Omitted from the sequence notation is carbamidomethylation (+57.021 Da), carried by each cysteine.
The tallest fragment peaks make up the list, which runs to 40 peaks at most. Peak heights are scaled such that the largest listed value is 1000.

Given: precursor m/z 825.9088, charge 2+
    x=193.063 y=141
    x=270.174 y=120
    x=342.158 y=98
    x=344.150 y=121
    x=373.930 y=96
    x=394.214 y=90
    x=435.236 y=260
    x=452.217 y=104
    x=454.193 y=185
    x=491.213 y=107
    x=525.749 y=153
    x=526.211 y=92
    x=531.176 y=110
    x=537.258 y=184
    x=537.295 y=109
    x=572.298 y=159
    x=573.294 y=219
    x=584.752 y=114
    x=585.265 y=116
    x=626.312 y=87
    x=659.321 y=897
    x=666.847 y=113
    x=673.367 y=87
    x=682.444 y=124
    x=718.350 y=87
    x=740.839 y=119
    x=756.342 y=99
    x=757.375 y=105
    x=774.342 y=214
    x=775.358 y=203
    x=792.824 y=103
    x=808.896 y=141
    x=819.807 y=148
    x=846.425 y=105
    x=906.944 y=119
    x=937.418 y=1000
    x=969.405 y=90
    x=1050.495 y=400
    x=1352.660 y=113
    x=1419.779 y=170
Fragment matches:
435.24 y3
572.30 y4
659.32 y5
774.34 y6
937.42 y7
1050.50 y8
525.75 y8(2+)
756.34 y6-H2O
573.29 y9-H2O(2+)
Rank 1: GELSTLLYN(deam)SHPYR
Estimated probability: 90%
Modifications: deamidation on N9 | Monoisotopic mass: 1649.8049 Da | Error: -1.1 ppm | Taxon: Mus musculus | Neutral mass: 1649.803 Da | Stretches of unproven order: G1-L6, P12-R14

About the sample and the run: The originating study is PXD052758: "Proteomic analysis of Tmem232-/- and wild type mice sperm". The sample originates from Mus musculus. Recorded for this sample: material: sperm from caudal epididymis; time: 8 weeks old; multiplexed genotypes: Tmem232 knockout and wild type. Digest: trypsin. The experiment used timsTOF Pro as its mass spectrometer. The software merged each recognised isotope cluster into one peak at charge 1.